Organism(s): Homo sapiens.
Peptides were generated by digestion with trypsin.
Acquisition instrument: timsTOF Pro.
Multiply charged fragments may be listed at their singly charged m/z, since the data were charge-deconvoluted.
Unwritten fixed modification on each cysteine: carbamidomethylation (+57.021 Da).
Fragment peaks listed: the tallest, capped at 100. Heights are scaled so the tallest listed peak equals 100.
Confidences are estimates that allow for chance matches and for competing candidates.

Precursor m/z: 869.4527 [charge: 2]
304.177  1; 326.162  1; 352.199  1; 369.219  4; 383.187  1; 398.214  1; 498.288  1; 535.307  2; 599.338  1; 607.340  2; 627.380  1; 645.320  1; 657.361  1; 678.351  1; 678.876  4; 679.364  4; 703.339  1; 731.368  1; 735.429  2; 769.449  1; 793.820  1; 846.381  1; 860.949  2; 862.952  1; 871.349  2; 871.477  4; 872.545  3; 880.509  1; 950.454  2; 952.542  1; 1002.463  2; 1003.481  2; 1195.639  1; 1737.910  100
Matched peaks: y3-NH3 at 352.199 | y3 at 369.219 | b4 at 383.187 | y12++ at 678.351 | y6-NH3 at 735.429 | p-NH3++ at 860.949 | y7 at 880.509 | p at 1737.910
ID: GPLDGSPYAQVQRPPR (confidence 0.60)